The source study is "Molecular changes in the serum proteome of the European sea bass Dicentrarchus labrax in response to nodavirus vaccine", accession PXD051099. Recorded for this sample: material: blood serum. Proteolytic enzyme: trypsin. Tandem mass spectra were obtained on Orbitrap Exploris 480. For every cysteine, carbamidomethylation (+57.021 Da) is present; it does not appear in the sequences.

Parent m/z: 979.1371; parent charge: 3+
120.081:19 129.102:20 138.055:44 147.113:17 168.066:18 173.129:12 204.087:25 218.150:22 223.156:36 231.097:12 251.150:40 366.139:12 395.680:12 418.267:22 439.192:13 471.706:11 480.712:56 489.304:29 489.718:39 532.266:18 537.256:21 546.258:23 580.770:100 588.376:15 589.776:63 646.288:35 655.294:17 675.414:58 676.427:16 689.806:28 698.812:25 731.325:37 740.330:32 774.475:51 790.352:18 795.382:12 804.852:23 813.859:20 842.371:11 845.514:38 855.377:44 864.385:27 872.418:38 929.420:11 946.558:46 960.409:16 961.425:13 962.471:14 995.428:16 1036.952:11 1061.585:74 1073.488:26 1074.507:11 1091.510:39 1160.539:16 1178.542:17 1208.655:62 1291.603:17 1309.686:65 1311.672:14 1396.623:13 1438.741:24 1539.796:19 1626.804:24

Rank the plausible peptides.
{"HIEGTHDSTISMSTETFDTAVSVATVAK": "very high, 99%"}

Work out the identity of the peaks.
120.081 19 imm(F)
129.102 20 y1-H2O+
138.055 44 unassigned
147.113 17 y1+
168.066 18 unassigned
173.129 12 unassigned
204.087 25 unassigned
218.150 22 y2+
223.156 36 a2+
231.097 12 TE internal
251.150 40 b2+
366.139 12 unassigned
395.680 12 b7++
418.267 22 y4+
439.192 13 b8++
471.706 11 unassigned
480.712 56 b9-H2O++
489.304 29 y5+
489.718 39 b9++
532.266 18 unassigned
537.256 21 b10-H2O++
546.258 23 b10++
580.770 100 b11-H2O++
588.376 15 y6+
589.776 63 b11++
646.288 35 b12-H2O++
655.294 17 b12++
675.414 58 y7+
676.427 16 unassigned
689.806 28 b13-H2O++
698.812 25 b13++
731.325 37 unassigned
740.330 32 b14-H2O++
774.475 51 y8+
790.352 18 b7+
795.382 12 unassigned
804.852 23 b15-H2O++
813.859 20 b15++
842.371 11 unassigned
845.514 38 y9+
855.377 44 b16-H2O++
864.385 27 b16++
872.418 38 unassigned
929.420 11 unassigned
946.558 46 y10+
960.409 16 b9-H2O+
961.425 13 unassigned
962.471 14 unassigned
995.428 16 b18++
1036.952 11 b19-H2O++
1061.585 74 y11+
1073.488 26 b10-H2O+
1074.507 11 unassigned
1091.510 39 b10+
1160.539 16 b11-H2O+
1178.542 17 b11+
1208.655 62 y12+
1291.603 17 unassigned
1309.686 65 y13+
1311.672 14 unassigned
1396.623 13 b13+
1438.741 24 y14+
1539.796 19 y15+
1626.804 24 y16+

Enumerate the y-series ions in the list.
y1, y2, y4, y5, y6, y7, y8, y9, y10, y11, y12, y13, y14, y15 and y16.